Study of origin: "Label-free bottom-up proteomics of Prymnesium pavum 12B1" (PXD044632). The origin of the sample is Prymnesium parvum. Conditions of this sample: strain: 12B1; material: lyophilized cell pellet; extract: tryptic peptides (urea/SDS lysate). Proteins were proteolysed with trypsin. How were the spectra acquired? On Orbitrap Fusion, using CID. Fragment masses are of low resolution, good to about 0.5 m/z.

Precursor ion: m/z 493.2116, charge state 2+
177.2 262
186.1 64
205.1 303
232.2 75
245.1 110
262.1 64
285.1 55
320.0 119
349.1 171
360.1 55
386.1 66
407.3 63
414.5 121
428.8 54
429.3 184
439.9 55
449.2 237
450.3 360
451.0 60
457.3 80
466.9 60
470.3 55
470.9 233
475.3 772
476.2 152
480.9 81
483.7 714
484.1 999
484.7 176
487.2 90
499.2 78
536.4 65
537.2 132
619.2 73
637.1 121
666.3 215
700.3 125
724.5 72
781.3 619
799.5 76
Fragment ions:
262.1: y2
349.1: y3
450.3: y4
537.2: y5
666.3: y6
781.3: y7
205.1: b2
320.0: b3
449.2: b4
637.1: b6
245.1: y2-17
619.2: b6-18
177.2: a2
484.1: precursor-18^2
Candidates:
* GFDESTSSR, 0.99
Chemical formula: C39H60N12O18
Matched intensity: 51%
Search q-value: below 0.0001
Protein's organism: Prymnesium parvum